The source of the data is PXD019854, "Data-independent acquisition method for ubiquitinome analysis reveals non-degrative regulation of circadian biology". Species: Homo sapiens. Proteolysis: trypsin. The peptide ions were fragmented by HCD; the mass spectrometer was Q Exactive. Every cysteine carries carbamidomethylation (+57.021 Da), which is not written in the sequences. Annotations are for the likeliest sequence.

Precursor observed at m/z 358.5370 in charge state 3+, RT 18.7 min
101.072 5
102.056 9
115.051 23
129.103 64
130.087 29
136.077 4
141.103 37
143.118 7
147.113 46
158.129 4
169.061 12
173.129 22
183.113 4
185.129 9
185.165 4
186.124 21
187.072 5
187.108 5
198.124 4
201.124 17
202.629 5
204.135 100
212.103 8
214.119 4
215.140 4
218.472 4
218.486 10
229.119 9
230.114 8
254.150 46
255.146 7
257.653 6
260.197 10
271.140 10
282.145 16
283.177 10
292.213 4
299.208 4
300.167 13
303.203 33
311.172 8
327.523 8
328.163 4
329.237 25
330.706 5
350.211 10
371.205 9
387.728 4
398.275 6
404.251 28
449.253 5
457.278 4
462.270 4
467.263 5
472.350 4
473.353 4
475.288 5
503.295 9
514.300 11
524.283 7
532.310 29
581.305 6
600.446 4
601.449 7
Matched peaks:
147.113,y1
204.135,y2
303.203,y3
404.251,y4
202.629,y4++
475.288,y5
532.310,y6
387.728,y7++
187.072,b2
129.103,y1-H2O
130.087,y1-NH3
186.124,y2-H2O
187.108,y2-NH3
457.278,y5-H2O
514.300,y6-H2O
257.653,y6-H2O++
169.061,b2-H2O
282.145,b3-H2O
524.283,b4-H2O
581.305,b5-H2O
102.056,a1
173.129,int(TV-CO)
183.113,int(TV-H2O)
201.124,int(TV)
212.103,int(GAT-H2O)
230.114,int(GAT)
300.167,int(K(gg)G)
371.205,int(K(gg)GA)
What it could be:
* EGIK(gg)GATVGK: 0.99
PTMs: a diglycine remnant of ubiquitin on K4 | Explained intensity: 62% | Backbone bonds with an ion: 8 of 9 | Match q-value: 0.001 | Source protein: Receptor-interacting serine/threonine-protein kinase 1 (RIPK1, Q13546) | Location: 639-648 | Taxon: Homo sapiens | Observed mass: 1072.589 Da | Order not fixed by the main ion series: E1-G2